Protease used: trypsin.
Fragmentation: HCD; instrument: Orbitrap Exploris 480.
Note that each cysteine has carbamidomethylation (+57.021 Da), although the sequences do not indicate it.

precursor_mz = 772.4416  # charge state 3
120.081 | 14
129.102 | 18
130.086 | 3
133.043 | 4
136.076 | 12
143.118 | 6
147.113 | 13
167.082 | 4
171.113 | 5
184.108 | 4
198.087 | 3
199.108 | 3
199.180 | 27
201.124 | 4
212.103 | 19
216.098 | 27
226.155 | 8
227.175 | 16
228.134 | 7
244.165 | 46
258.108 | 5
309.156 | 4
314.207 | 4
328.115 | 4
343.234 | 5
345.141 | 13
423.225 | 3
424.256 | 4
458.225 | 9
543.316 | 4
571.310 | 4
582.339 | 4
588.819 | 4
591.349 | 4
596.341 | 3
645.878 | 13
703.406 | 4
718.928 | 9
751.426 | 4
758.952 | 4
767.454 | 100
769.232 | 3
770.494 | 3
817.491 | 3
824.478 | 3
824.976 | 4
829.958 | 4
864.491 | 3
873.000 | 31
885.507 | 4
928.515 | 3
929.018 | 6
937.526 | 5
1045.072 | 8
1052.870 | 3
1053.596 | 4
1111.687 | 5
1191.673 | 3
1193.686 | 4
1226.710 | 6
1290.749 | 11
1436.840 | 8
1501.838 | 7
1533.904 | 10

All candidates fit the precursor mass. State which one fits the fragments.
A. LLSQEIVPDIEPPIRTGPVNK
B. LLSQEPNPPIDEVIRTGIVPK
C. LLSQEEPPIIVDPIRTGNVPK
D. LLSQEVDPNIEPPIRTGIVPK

The answer is B, LLSQEPNPPIDEVIRTGIVPK. Matched fragment ions of the b and y series: 7 for A, 17 for B, 9 for C and 10 for D.

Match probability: 90%
Peak identities: 129.102 = y1-H2O, 130.086 = y1-NH3, 143.118 = GI-CO internal, 147.113 = y1, 171.113 = GI internal, 184.108 = PN-CO internal, 198.087 = SQ-H2O internal, 199.180 = a2, 201.124 = LS internal, 212.103 = PN internal, 216.098 = SQ internal, 226.155 = y2-H2O, 227.175 = b2, 244.165 = y2, 258.108 = QE internal, 309.156 = PNP internal, 314.207 = b3, 343.234 = y3, 345.141 = SQE internal, 423.225 = PPID internal, 424.256 = b4-H2O, 458.225 = LSQE internal, 543.316 = a5, 571.310 = b5, 718.928 = y13 2+, 758.952 = y14-NH3 2+, 767.454 = y14 2+, 770.494 = y7, 824.478 = y15 2+, 824.976 = y15 2+ isotope, 864.491 = y16-NH3 2+, 873.000 = y16 2+, 928.515 = y17-H2O 2+, 929.018 = y17-NH3 2+, 937.526 = y17 2+, 1045.072 = y19 2+, 1111.687 = y10, 1226.710 = y11, 1436.840 = y13, 1533.904 = y14